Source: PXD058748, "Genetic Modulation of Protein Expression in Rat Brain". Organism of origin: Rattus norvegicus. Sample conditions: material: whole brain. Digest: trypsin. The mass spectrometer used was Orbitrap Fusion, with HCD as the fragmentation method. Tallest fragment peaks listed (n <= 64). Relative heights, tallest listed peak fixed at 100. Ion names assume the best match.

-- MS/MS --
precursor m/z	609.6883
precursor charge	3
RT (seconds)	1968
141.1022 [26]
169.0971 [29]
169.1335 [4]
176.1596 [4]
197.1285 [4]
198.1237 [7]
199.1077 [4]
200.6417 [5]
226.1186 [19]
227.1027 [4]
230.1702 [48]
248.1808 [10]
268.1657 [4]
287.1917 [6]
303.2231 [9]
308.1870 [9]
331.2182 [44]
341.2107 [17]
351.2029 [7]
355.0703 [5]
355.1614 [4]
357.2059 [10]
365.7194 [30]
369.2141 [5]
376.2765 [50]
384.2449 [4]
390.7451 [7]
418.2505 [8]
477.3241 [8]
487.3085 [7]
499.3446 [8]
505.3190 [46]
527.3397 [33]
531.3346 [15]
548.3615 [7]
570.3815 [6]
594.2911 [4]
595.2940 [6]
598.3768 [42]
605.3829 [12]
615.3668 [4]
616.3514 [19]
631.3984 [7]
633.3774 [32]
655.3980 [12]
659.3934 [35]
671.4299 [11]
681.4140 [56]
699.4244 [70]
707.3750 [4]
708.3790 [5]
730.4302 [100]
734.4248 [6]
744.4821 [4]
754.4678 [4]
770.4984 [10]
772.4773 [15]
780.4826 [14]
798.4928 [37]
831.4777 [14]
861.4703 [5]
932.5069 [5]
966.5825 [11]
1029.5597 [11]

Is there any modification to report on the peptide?
Yes, it has a TMT 6/10/11-plex tag on the N-terminus and a TMT 6/10/11-plex tag on K13.

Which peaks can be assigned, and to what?
730.43 (y4), 699.42 (b5), 681.41 (b5-H2O), 376.28 (y1), 230.17 (tag ion), 505.32 (y2), 331.22 (b1), 598.38 (b4), 798.49 (b6), 527.34 (b3), 633.38 (y3), 365.72 (y4(2+)), 169.10 (int. PA), 141.10 (int. PA-CO), 226.12 (int. PQ), 616.35 (y3-NH3), 780.48 (b6-H2O), 671.43 (a5), 1029.56 (y7), 966.58 (b8), 357.21 (y4-NH3(2+)), 770.50 (a6), 308.19 (y3-H2O(2+)), 303.22 (a1), 499.34 (a3), 487.31 (y2-H2O), 198.12 (int. PQ-CO), 570.38 (a4), 861.47 (y5), 932.51 (y6), 369.21 (int. PVAT), 169.13 (int. PV-CO), 268.17 (int. PVA), 197.13 (int. PV), 355.16 (int. PQE), 615.37 (y3-H2O)

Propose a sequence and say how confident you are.
(+229.16)-TPVATVPAMPQEK(+229.16)
P(correct): 99%

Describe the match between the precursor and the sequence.
Calc. m/z 609.6865, error +2.9 ppm.